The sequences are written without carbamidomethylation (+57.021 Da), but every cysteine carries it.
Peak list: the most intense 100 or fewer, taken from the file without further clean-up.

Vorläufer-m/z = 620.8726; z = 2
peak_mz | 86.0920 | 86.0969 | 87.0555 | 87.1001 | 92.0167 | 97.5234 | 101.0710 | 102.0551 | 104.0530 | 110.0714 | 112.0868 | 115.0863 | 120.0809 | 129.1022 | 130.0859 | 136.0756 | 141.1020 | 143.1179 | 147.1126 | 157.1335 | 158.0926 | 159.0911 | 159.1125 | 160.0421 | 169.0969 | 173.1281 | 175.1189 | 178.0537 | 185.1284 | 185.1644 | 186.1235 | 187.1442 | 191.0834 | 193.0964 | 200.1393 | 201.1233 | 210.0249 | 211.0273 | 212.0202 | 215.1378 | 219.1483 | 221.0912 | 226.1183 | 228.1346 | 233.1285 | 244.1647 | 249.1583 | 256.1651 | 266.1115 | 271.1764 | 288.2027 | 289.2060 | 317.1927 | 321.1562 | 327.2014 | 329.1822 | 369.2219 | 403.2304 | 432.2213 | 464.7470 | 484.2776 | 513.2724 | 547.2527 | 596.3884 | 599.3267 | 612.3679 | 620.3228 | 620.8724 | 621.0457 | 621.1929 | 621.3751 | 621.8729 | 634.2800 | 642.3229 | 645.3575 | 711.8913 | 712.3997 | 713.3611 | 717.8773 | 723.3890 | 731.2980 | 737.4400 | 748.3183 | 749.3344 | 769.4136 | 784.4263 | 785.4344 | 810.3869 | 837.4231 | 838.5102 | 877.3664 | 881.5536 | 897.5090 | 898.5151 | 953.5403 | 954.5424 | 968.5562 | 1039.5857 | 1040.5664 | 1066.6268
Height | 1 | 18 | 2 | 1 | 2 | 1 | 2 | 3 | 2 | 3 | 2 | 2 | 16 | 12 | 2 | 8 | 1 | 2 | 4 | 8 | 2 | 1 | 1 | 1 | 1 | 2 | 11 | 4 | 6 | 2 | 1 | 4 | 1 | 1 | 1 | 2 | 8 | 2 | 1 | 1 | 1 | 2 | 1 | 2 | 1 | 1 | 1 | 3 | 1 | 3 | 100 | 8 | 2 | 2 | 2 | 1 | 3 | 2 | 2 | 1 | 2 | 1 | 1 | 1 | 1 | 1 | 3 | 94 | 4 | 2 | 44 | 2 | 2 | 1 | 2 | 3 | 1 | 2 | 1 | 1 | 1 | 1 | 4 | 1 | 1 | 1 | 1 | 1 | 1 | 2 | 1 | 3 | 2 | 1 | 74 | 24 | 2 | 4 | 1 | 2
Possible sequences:
1) ALAALRLEDLR 99%
Mods: none
Chemical formula: C54H97N17O16
Calculated monoisotopic mass: 1239.7299 Da
Precursor mass error: +0.6 ppm
Intensity explained: 72%
Bond coverage: 7 of 10
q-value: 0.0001
Neutral mass: 1239.731 Da
Stretches of unproven order: A1-L2, L5-R6, L7-E8
Fragment annotation:
immonium L/I 86.10
immonium L/I 13C 87.10
immonium E 102.06
immonium R-NH3 112.09
a2 157.13
y1-NH3 158.09
y1 175.12
b2 185.13
b3 256.17
y2-NH3 271.18
y2 288.20
y2 13C 289.21
b4 327.20
y3 403.23
b6 596.39
parent^2 620.87
parent^2 13C 621.38
parent^2 13C2 621.87
y5 645.36
y6-NH3 784.43
y6-NH3 13C 785.43
b8 838.51
y7-NH3 897.51
y7-NH3 13C 898.52
b9 953.54
b9 13C 954.54
y8-NH3 968.56
y9-NH3 1039.59
b10 1066.63

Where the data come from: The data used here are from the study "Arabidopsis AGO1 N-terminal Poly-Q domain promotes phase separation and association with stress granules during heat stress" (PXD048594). The biological material was derived from Arabidopsis thaliana. The sample: material: seedlings, GFP immunoprecipitate. The digest was prepared with trypsin. Acquisition instrument: Q Exactive Plus.